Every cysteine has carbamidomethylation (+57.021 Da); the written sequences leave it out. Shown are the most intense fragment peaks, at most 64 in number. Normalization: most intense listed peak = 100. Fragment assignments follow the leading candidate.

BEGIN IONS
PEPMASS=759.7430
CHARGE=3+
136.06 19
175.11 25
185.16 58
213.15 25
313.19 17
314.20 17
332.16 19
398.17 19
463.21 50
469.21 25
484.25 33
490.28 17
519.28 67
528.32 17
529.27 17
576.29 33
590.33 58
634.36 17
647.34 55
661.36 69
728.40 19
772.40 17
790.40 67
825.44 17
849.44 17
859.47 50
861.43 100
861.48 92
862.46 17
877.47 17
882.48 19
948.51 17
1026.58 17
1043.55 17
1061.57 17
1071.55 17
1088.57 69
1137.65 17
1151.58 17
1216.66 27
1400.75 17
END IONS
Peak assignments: 519.28 (y5), 661.36 (y7 +AA), 790.40 (y8 +E), 861.43 (y9 +A), 1088.57 (y11 +NI), 1400.75 (y14 +LAQ), 314.20 (b3 +IVT), 877.47 (b8), 1061.57 (b10 +LA), 772.40 (y8-H2O), 1071.55 (y11-NH3), 728.40 (b7-H2O), 1043.55 (b10-H2O), 313.19 (LAQ internal), 576.29 (PAYML internal)
Peptide: IVTTPAYMLAQNIAEAASGIDK
Conf.: 90%
Mods: none | Chemical formula: C100H165N25O33S | Precursor mass error: +15.3 ppm | Backbone bonds with an ion: 8 of 21 | Protein's organism: Escherichia coli | Precursor neutral mass: 2276.207 Da

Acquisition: Species: Escherichia coli. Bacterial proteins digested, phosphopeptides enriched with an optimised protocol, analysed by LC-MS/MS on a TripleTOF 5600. The sample: extract: phosphopeptide enrichment. Enzymatic digestion was performed using trypsin. For these measurements the instrument was TripleTOF 5600.